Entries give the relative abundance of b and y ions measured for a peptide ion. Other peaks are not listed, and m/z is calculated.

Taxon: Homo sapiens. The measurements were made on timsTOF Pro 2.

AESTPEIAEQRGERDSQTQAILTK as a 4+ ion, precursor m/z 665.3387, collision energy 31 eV
248.160   502 y2; 288.119   44 b3; 606.796   999 b11^2; 966.001   458 y17^2; 989.563   292 y9; 993.462   356 b18^2; 1087.064   375 y19^2

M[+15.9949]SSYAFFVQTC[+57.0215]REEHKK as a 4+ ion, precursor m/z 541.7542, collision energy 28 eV
235.075   128 b2; 275.208   115 y2; 322.107   72 b3; 412.267   30 y3; 413.730   164 y6^2; 485.170   101 b4; 493.745   104 y7^2; 541.309   31 y4; 544.269   191 y8^2; 556.207   223 b5
608.299   999 y9^2; 657.833   321 y10^2; 703.276   89 b6; 731.367   315 y11^2; 804.901   260 y12^2; 840.420   95 y13^2; 850.344   118 b7; 1087.531   94 y8

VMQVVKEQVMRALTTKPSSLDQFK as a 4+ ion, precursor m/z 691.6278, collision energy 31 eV
422.240   730 y3; 461.237   985 y8^2; 521.292   999 b9^2; 557.312   524 b5; 626.333   198 y11^2; 650.351   205 y5; 737.383   397 y6; 824.415   220 y7; 857.971   517 b15^2; 921.468   170 y8
922.018   765 b16^2; 942.508   666 b8; 1041.576   269 b9; 1235.661   872 b22^2

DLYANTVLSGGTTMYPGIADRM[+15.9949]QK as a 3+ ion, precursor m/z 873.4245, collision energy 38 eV
229.118   771 b2; 392.182   599 b3; 463.219   614 b4; 516.269   472 y9^2; 577.262   370 b5; 597.800   492 y10^2; 663.321   289 y11^2; 678.309   467 b6; 777.378   340 b7; 792.879   431 y14^2
821.390   684 y15^2; 864.906   122 y16^2; 877.456   614 y7; 890.462   360 b8; 921.448   999 y17^2; 970.982   948 y18^2; 1021.506   527 y19^2; 1031.530   274 y9; 1078.527   583 y20^2; 1091.537   340 b11
1114.046   431 y21^2; 1194.594   330 y10; 1195.578   112 y22^2; 1293.632   309 b13

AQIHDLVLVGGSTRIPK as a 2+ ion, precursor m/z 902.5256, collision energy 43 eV
450.246   638 b4; 565.273   562 b5; 678.357   898 b6; 777.425   420 b7; 815.473   520 y8; 890.509   487 b8; 914.542   999 y9; 989.578   537 b9; 1027.626   428 y10; 1126.694   487 y11
1354.805   76 y13; 1560.886   361 b15

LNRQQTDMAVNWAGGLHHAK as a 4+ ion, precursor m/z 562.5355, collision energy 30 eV
355.209   287 y3; 360.201   593 y7^2; 384.235   425 b3; 395.720   436 y8^2; 428.717   517 b7^2; 488.759   417 y9^2; 492.268   980 y4; 494.237   321 b8^2; 512.294   364 b4; 529.756   302 b9^2
545.781   532 y10^2; 579.290   318 b10^2; 595.315   543 y11^2; 605.352   299 y5; 630.833   999 y12^2; 636.312   218 b11^2; 640.353   436 b5; 662.373   325 y6; 696.354   547 y13^2; 719.395   896 y7
729.351   651 b12^2; 753.867   532 y14^2; 790.432   896 y8; 804.391   410 y15^2; 856.427   344 b7; 868.420   452 y16^2; 976.511   727 y9; 987.468   161 b8; 1058.505   524 b9; 1090.554   459 y10
1189.623   234 y11; 1260.660   222 y12; 1271.616   256 b11

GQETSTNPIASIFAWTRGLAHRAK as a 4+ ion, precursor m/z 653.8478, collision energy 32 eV
315.130   140 b3; 416.178   211 b4; 454.780   168 y8^2; 511.310   71 y4; 582.347   110 y5; 598.344   222 y10^2; 604.257   38 b6; 633.863   261 y11^2; 707.397   480 y12^2; 718.300   470 b7
752.453   80 y7; 763.939   307 y13^2; 807.455   446 y14^2; 815.353   95 b8; 842.973   999 y15^2; 899.515   341 y16^2; 928.437   104 b9; 948.042   417 y17^2; 999.474   75 b10; 1005.063   195 y18^2
1055.587   121 y19^2; 1086.506   59 b11; 1099.103   28 y20^2; 1149.627   61 y21^2; 1199.590   93 b12

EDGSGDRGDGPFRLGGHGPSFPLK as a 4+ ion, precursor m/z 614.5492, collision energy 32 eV
260.197   992 y2; 302.098   828 b3; 373.216   999 y7^2; 591.350   643 y5; 688.403   342 y6; 706.893   787 y13^2; 783.931   616 y15^2; 787.353   705 b16^2; 855.883   643 b17^2; 884.393   561 b18^2
889.328   691 b9; 976.436   287 b20^2

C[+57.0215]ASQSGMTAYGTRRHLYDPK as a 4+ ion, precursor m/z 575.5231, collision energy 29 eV
232.075   355 b2; 244.166   762 y2; 319.107   725 b3; 447.166   836 b4; 686.293   999 b13^2; 738.889   607 y12^2; 764.343   681 b14^2; 789.413   659 y13^2; 854.933   599 y14^2; 883.444   733 y15^2
889.415   814 b16^2; 926.960   674 y16^2; 990.989   814 y17^2